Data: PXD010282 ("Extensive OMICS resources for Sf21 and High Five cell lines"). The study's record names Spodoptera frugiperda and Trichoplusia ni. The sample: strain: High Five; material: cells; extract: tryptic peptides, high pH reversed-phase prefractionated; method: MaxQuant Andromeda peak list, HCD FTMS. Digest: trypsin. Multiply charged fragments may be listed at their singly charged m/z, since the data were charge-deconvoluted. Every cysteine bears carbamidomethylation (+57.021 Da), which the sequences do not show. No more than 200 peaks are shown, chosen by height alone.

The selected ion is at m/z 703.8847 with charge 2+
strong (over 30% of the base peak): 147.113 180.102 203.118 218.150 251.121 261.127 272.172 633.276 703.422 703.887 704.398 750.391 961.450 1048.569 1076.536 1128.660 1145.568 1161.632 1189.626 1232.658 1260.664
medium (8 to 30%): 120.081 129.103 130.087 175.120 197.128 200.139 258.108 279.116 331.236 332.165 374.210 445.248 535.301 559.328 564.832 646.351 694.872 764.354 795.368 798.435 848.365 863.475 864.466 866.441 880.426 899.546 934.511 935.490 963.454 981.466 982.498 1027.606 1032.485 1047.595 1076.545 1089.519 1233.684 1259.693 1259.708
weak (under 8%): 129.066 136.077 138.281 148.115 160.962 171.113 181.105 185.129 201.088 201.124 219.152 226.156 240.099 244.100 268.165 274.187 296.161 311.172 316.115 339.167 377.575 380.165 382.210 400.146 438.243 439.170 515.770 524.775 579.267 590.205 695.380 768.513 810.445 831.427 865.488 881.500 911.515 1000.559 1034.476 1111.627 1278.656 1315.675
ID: FMTQMRPALLAK (99%)
Backbone bonds with an ion: 10 of 11 | Order not fixed by the main ion series: P7-A8
Explained peaks: 147.11 (y(1)), 218.15 (y(2)), 331.24 (y(3)), 768.51 (y(7)), 899.55 (y(8)), 1027.61 (y(9)), 1128.66 (y(10)), 564.83 (y(10)^2), 1259.69 (y(11)), 279.12 (b(2)), 380.17 (b(3)), 795.37 (b(6)), 963.45 (b(8)), 1076.54 (b(9)), 1189.63 (b(10)), 1260.66 (b(11)), 129.10 (y(1)-18), 130.09 (y(1)-17), 200.14 (y(2)-18), 201.12 (y(2)-17), 1111.63 (y(10)-17), 251.12 (a(2)), 1161.63 (a(10)), 1232.66 (a(11)), 694.87 (precursor-18^2), 703.89 (precursor^2), 120.08 (F immonium), 148.12 (y(1) isotope), 219.15 (y(2) isotope)